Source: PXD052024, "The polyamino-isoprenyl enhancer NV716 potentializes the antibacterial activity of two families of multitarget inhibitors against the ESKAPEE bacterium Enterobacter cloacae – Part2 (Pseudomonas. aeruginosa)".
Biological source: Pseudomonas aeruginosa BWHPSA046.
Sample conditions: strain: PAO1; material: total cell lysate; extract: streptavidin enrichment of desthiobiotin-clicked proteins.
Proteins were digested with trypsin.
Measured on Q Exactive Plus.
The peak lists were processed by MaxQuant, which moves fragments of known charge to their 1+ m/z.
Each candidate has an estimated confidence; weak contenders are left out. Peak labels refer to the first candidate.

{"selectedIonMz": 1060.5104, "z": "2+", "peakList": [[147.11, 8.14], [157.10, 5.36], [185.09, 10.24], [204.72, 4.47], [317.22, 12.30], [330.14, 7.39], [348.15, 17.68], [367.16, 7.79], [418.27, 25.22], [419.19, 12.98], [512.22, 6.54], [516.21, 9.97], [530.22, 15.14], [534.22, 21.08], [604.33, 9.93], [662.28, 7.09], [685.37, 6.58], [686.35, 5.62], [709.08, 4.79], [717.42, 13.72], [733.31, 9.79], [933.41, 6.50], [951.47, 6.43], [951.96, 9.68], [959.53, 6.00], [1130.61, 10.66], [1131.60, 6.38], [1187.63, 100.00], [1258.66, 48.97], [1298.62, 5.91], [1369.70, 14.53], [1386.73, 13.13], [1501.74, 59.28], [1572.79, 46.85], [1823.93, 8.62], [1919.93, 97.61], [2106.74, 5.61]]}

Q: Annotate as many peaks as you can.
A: 147.11 (y1 +K), 317.22 (y3 +GI), 418.27 (y4 +T), 604.33 (y5 +E[Carbamidomethyl]), 717.42 (y6 +L), 959.53 (y8 +EL), 1130.61 (y10 +GN), 1187.63 (y11 +G), 1258.66 (y12 +A), 1386.73 (y13 +Q), 1501.74 (y14 +D), 1572.79 (y15 +A), 1919.93 (y18 +PSY), 933.41 (b9), 1369.70 (y13-NH3), 951.47 (y18-H2O^2+), 951.96 (y18-NH3^2+), 367.16 (b4-H2O), 530.22 (b5-H2O), 157.10 (int. PS-CO), 185.09 (int. PS), 330.14 (int. PSY-H2O), 348.15 (int. PSY), 419.19 (int. APSY), 534.22 (int. PSYAD), 662.28 (int. PSYADQ)

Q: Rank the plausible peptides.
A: EAPSYADQAGGNELLE[Carbamidomethyl]TGIK
Estimated probability: 90%